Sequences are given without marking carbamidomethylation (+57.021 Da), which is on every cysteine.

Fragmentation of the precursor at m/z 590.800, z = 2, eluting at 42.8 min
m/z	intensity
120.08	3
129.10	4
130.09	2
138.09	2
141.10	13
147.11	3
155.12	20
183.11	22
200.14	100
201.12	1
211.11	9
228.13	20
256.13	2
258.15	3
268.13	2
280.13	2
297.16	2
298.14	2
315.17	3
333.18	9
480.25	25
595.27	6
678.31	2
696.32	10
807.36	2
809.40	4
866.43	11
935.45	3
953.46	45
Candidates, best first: {"NISGLTDFGEK": 0.90}
PTMs: none | Elemental formula: C51H81N13O19 | Calculated monoisotopic mass: 1179.5772 Da | Bond coverage: 8 of 10 | Protein: Dipeptidase 2 (DPEP2, Q9H4A9) | Residues: 235-245 | Neutral mass: 1179.585 Da | Order not fixed by the main ion series: N1-I2, G9-E10
Peak identities:
120.08	3	imm F
129.10	4	y1-H2O
130.09	2	y1-NH3
138.09	2	none
141.10	13	none
147.11	3	y1
155.12	20	none
183.11	22	int. IS-H2O
200.14	100	a2
201.12	1	int. IS
211.11	9	b2-NH3
228.13	20	b2
256.13	2	none
258.15	3	y2-H2O
268.13	2	none
280.13	2	none
297.16	2	b3-H2O
298.14	2	y5++
315.17	3	b3
333.18	9	y3
480.25	25	y4
595.27	6	y5
678.31	2	y6-H2O
696.32	10	y6
807.36	2	none
809.40	4	y7
866.43	11	y8
935.45	3	y9-H2O
953.46	45	y9

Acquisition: Origin (species): Homo sapiens. Acquired with HCD fragmentation.